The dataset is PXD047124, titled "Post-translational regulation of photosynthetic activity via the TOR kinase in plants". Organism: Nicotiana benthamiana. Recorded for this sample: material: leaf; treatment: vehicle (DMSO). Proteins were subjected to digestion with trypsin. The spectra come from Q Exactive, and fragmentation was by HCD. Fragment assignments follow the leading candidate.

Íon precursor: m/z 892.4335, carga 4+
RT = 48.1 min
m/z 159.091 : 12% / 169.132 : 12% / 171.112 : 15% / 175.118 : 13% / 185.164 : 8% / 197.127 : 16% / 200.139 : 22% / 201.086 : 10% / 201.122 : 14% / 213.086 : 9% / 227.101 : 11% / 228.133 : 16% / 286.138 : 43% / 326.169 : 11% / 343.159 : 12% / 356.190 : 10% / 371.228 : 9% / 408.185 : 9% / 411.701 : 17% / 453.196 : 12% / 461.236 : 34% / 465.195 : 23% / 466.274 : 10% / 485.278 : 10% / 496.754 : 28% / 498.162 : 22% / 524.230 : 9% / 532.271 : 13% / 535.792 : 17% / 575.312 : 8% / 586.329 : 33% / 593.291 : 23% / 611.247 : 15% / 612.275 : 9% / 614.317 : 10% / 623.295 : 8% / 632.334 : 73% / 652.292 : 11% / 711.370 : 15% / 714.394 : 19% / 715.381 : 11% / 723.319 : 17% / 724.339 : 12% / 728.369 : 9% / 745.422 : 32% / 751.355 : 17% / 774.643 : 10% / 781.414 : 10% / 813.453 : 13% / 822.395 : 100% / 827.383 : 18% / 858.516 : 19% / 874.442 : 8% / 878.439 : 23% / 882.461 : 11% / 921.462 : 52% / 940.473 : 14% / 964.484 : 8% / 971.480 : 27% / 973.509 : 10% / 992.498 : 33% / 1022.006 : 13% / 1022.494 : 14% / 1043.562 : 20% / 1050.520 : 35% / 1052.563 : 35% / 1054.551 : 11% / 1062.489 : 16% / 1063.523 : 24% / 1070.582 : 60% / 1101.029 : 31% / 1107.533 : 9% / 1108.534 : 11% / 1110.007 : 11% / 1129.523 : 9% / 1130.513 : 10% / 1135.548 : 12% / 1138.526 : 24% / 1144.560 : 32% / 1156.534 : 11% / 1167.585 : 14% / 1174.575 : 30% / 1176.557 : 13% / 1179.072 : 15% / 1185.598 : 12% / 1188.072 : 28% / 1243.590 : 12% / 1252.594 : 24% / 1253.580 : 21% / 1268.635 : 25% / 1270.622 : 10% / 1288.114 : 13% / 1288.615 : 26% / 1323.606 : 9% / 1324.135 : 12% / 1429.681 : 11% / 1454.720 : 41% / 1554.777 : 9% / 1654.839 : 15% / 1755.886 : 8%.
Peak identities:
159.091 imm(W)
169.132 a2
197.127 b2
286.138 DGL internal
453.196 PPEE internal
466.274 y3
524.230 PPEEA internal
623.295 b6
751.355 b8
781.414 y6
822.395 b9
878.439 y15++
882.461 y7
921.462 b10
971.480 y16++
992.498 b11
1022.006 y17++
1050.520 y18++
1052.563 y9
1063.523 b12
1101.029 y19++
1135.548 y20-H2O++
1144.560 y20++
1156.534 y33+++
1167.585 y10
1174.575 b13-H2O
1179.072 y21-H2O++
1188.072 y21++
1243.590 y22-H2O++
1252.594 y22++
1268.635 y11
1288.114 y23++
1288.615 y23++ 13C
1323.606 y24++
1454.720 y12
1654.839 y14
1755.886 y15
Hits:
1. VPPEEAGAAVAAESSTGTWTTVWTDGLTSLDRYK: very high, 98%
PTMs: none
Theoretical neutral mass: 3565.7213 Da
Precursor error: -4.6 ppm
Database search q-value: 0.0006
Precursor neutral mass: 3565.705 Da